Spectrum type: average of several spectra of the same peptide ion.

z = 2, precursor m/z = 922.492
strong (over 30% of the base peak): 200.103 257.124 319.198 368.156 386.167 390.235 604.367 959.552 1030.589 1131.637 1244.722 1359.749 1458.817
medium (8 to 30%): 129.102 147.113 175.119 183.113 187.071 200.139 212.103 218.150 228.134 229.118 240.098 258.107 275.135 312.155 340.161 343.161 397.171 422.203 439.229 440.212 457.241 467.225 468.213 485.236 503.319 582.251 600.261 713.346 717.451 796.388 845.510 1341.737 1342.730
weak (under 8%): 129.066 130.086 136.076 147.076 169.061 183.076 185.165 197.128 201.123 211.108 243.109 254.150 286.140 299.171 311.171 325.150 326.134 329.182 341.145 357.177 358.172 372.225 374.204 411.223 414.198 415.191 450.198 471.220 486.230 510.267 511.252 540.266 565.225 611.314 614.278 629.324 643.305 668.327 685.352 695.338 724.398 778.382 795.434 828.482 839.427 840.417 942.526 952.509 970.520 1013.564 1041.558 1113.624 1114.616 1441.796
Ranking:
* EGAQVDLTANQLTLATAK (99%)
Modifications: none
Molecular formula: C78H134N22O29
Share of listed intensity explained: 79%
Backbone bonds with an ion: 16 of 17
Protein match: Heat shock protein HslJ (hslJ, P52644)
Species: Escherichia coli
Interpreted peaks: 129.066 (internal GA); 129.102 (y1-H2O+); 130.086 (y1-NH3+); 147.113 (y1+); 169.061 (b2-H2O+); 187.071 (b2+); 200.103 (internal AQ); 200.139 (y2-H2O+); 201.123 (y2-NH3+); 218.150 (y2+); 228.134 (internal QV); 229.118 (internal DL); 240.098 (b3-H2O+); 243.109 (internal NQ); 257.124 (internal GAQ); 258.107 (b3+); 299.171 (internal AQV); 319.198 (y3+); 343.161 (internal QVD); 358.172 (a4+); 368.156 (b4-H2O+); 372.225 (y4-H2O+); 386.167 (b4+); 390.235 (y4+); 414.198 (internal AQVD); 415.191 (internal TANQ); 457.241 (a5+); 467.225 (b5-H2O+); 468.213 (b5-NH3+); 485.236 (b5+); 503.319 (y5+); 582.251 (b6-H2O+); 600.261 (b6+); 604.367 (y6+); 685.352 (a7+); 695.338 (b7-H2O+); 713.346 (b7+); 717.451 (y7+); 796.388 (b8-H2O+); 828.482 (y8-NH3+); 845.510 (y8+); 942.526 (y9-NH3+); 959.552 (y9+); 1013.564 (y10-NH3+); 1030.589 (y10+); 1113.624 (y11-H2O+); 1114.616 (y11-NH3+); 1131.637 (y11+); 1244.722 (y12+); 1341.737 (y13-H2O+); 1342.730 (y13-NH3+); 1359.749 (y13+); 1441.796 (y14-NH3+); 1458.817 (y14+)

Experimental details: The sample comes from Escherichia coli. Method used for fragmentation: HCD.